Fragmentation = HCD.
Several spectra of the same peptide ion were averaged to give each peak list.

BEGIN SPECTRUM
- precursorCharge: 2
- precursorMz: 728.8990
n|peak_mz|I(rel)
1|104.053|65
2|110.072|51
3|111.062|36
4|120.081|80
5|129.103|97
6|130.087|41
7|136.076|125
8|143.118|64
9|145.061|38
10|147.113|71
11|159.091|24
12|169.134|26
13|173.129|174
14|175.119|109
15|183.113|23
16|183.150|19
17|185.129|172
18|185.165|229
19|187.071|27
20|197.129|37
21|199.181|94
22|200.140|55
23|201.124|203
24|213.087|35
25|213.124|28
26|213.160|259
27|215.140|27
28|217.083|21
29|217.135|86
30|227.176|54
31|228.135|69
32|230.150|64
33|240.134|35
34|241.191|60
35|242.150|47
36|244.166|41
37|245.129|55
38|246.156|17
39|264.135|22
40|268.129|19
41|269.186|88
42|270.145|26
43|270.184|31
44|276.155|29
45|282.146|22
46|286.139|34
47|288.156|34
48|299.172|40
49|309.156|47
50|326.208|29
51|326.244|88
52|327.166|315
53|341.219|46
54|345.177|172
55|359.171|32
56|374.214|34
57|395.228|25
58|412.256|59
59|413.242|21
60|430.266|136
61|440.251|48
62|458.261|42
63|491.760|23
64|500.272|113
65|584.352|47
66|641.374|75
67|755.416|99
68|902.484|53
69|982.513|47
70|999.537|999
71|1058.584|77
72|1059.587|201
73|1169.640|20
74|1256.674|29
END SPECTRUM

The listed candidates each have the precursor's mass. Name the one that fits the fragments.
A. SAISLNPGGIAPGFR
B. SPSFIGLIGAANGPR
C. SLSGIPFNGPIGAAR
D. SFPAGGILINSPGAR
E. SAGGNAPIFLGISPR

Option C. Compare the matched b and y ions: 1 for A, 2 for B, 15 for C, 2 for D and 2 for E.

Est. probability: 99%
Interpreted peaks: y1 (175.119) | y2 (246.156) | y4 (374.214) | y6 (584.352) | y7 (641.374) | y8 (755.416) | y9 (902.484) | y10 (999.537) | y10²⁺ (500.272) | y12 (1169.640) | y13 (1256.674) | b2 (201.124) | b3 (288.156) | b4 (345.177) | b5 (458.261) | y10-NH3 (982.513) | y10-NH3²⁺ (491.760) | b2-H2O (183.113) | b3-H2O (270.145) | b4-H2O (327.166) | b5-H2O (440.251) | a2 (173.129) | a5 (430.266) | internal SG (145.061) | internal PF-CO (217.135) | internal IGA (242.150) | internal PF (245.129) | internal PFN (359.171) | F immonium (120.081)